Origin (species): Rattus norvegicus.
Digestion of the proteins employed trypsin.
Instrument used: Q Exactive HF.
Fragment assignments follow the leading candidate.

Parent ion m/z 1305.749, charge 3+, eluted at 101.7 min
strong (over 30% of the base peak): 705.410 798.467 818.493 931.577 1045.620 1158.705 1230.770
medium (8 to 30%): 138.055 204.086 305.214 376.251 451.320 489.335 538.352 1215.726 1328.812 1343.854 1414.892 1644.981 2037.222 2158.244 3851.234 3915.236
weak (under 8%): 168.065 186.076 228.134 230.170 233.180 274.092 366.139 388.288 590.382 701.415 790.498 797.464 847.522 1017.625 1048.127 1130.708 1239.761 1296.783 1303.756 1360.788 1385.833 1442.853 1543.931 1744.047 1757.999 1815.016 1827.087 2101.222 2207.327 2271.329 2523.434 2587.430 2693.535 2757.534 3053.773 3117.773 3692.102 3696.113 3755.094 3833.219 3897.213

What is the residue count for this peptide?
Length: 29 residues.

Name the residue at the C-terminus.
Lysine (K)

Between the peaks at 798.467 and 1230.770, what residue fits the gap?
The two peaks differ by 432.303; this matches lysine (K) with a TMTpro tag, residue mass 432.302.

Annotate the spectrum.
y1 at 451.32 | y2 at 538.35 | y3 at 701.42 | y4 at 798.47 | y5 at 1230.77 | y6 at 1343.85 | y7 at 1414.89 | y8 at 1543.93 | y9 at 1644.98 | y10 at 1744.05 | y13 at 2101.22 | y14 at 2158.24 | y15 at 2271.33 | y19 at 2587.43 | y21 at 2757.53 | b1 at 376.25 | b2 at 489.34 | b3 at 590.38 | b4 at 705.41 | b5 at 818.49 | b6 at 931.58 | b7 at 1045.62 | b8 at 1158.71 | b9 at 1215.73 | b10 at 1328.81 | b11 at 1385.83 | b12 at 1442.85 | b15 at 1758.00 | b16 at 1815.02 | b25 at 3117.77 | y11-CH4SO at 1827.09 | y13-CH4SO at 2037.22 | y15-CH4SO at 2207.33 | y19-CH4SO at 2523.43 | y21-CH4SO at 2693.54 | b25-CH4SO at 3053.77 | a5 at 790.50 | a7 at 1017.63 | a8 at 1130.71 | p at 3915.24 | int IN at 228.13 | cleaved tag at 305.21

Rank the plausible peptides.
[+304.2071]-AITDIINIGIGGSDLGPLM[+15.9949]VTEALK[+304.2071]PYSK[+304.2071] (high, 99%)

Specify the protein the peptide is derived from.
Glucose-6-phosphate isomerase (Gpi, Q6P6V0), residues 148 to 176.

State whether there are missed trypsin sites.
Missed sites: 0.

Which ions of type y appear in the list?
y1, y2, y3, y4, y5, y6, y7, y8, y9, y10, y13, y14, y15, y19 and y21.

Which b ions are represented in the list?
b1, b2, b3, b4, b5, b6, b7, b8, b9, b10, b11, b12, b15, b16 and b25.